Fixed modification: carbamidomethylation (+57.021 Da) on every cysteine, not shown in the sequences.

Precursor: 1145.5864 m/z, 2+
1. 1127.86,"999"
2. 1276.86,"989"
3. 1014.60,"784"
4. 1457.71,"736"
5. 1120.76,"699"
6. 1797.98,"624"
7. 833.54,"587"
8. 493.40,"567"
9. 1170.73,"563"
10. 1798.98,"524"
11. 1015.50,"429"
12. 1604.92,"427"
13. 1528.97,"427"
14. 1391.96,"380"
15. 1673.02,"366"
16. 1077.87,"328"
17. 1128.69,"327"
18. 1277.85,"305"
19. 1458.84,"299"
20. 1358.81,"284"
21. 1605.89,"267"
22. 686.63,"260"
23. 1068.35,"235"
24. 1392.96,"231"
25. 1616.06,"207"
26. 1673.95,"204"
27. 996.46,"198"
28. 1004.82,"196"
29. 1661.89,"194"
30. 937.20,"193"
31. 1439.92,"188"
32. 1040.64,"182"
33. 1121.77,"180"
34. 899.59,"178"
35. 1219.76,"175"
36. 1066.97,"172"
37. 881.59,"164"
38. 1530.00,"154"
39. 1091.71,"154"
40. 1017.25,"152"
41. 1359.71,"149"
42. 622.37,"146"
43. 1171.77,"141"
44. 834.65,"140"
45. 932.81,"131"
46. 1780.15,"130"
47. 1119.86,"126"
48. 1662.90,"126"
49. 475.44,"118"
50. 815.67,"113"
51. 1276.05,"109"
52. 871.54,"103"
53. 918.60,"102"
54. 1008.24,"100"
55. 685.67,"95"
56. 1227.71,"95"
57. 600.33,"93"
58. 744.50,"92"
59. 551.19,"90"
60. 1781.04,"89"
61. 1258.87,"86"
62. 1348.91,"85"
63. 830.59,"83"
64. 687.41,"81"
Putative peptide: GTVCSLGSHDGVGMVFGK[Label:13C(6)15N(2)]PIAGK[Label:13C(6)15N(2)]
Est. probability: 99%
Elemental formula: C86[13C]12H160N24[15N]4O30S2
Calculated monoisotopic mass: 2289.1581 Da
Backbone bonds with an ion: 17 of 22
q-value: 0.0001
Interpreted peaks:
  475.44 y5-H2O+
  493.40 y5+
  600.33 b6-H2O+
  686.63 y7+
  744.50 b8-H2O+
  815.67 y8-H2O+
  833.54 y8+
  834.65 y8+ iso1
  871.54 a9+
  881.59 b9-H2O+
  899.59 b9+
  932.81 y9+
  937.20 y19++
  996.46 b10-H2O+
  1004.82 b20++
  1014.60 b10+
  1015.50 b10+ iso1
  1017.25 y20++
  1066.97 y21++
  1120.76 y11+
  1121.77 y11+ iso1
  1170.73 b12+
  1171.77 b12+ iso1
  1219.76 y12+
  1227.71 b13+
  1276.86 y13+
  1277.85 y13+ iso1
  1358.81 b14+
  1359.71 b14+ iso1
  1391.96 y14+
  1392.96 y14+ iso1
  1439.92 b15-H2O+
  1457.71 b15+
  1458.84 b15+ iso1
  1528.97 y15+
  1530.00 y15+ iso1
  1604.92 b16+
  1605.89 b16+ iso1
  1616.06 y16+
  1661.89 b17+
  1662.90 b17+ iso1
  1673.02 y17+
  1673.95 y17+ iso1
  1797.98 b18+
  1798.98 b18+ iso1

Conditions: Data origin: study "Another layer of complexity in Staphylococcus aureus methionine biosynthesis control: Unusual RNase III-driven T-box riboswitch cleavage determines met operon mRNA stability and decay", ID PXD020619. Taxon: Staphylococcus aureus subsp. aureus str. Newman. Recorded for this sample: strain: Newman; material: cells; medium: chemically defined medium without methionine; treatment: methionine addition after methionine deprivation; dose: 10 mM methionine. Proteolytic enzyme: trypsin. Fragment tolerance: 0.5 m/z.